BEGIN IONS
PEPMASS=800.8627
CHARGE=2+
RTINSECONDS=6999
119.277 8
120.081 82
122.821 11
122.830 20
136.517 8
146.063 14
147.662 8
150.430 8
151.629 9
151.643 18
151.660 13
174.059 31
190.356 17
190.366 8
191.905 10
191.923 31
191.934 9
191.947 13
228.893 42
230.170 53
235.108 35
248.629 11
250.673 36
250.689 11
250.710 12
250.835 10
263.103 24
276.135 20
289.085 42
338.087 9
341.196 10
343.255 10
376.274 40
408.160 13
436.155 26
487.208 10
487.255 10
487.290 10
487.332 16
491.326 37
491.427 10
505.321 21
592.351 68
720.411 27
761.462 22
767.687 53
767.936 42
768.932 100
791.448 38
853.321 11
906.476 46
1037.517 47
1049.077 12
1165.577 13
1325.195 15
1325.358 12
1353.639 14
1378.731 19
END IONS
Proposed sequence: [Acetyl]-MDFQMDAQSEK[TMT6plex] - 0.99
PTMs: acetylation on the N-terminus and a TMT 6/10/11-plex tag on K11
Chemical formula: C64[13C]4H106N15[15N]O24S2
Calculated mass: 1599.7112 Da
Precursor mass error: -0.2 ppm
Backbone bonds with an ion: 10 of 10
Neutral mass: 1599.711 Da
Order not shown by the fragments: none
Peaks accounted for: 120.081 [imm(F)] | 146.063 [a1] | 174.059 [b1] | 230.170 [tag ion] | 289.085 [b2] | 376.274 [y1] | 408.160 [a3] | 436.155 [b3] | 505.321 [y2] | 592.351 [y3] | 720.411 [y4] | 791.448 [y5] | 906.476 [y6] | 1037.517 [y7] | 1165.577 [y8]

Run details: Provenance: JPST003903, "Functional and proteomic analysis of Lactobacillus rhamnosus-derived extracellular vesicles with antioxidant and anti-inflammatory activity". Source species: Lacticaseibacillus rhamnosus. Conditions of this sample: strain: BS-Pro-8 (KCTC 15876BP); material: bacterial vesicles (extracellular vesicles and cell-derived vesicles, pooled); method: TMT 6-plex, nano-LC C18, Orbitrap Exploris 480; tmt channels: extracellular vesicles and cell-derived vesicles. Protease: trypsin. The spectra were recorded with HCD fragmentation.